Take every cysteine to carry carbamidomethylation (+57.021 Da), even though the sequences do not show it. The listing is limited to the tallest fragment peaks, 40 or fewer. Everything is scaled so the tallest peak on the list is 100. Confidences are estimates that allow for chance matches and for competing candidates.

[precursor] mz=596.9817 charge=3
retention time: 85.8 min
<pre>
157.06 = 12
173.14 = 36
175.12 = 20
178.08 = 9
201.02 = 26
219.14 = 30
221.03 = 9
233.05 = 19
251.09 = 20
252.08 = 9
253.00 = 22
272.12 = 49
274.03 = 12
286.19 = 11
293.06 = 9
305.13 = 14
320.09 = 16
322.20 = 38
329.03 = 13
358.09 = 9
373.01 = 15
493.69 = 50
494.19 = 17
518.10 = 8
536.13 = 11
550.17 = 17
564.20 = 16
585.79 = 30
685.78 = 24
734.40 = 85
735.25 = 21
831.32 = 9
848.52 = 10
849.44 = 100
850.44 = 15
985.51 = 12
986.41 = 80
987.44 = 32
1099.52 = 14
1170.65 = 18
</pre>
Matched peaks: 157.06 [y1-H2O], 173.14 [b2], 175.12 [y1], 305.13 [y2-NH3], 320.09 [b3], 322.20 [y2], 493.69 [y8++], 550.17 [y9++], 564.20 [y4], 585.79 [y10++], 685.78 [y12++], 734.40 [y6], 735.25 [y6 isotope], 849.44 [y7], 850.44 [y7 isotope], 986.41 [y8], 987.44 [y8 isotope], 1099.52 [y9], 1170.65 [y10]
Top hit: GDFVSLALHN[Deamidated]GLLEFR - very high, 98%
Calculated mass: 1787.9206 Da
Intensity explained: 66%

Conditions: Proteins were digested with trypsin. The method of fragmentation was HCD. Fragment m/z values are accurate only to about 0.5.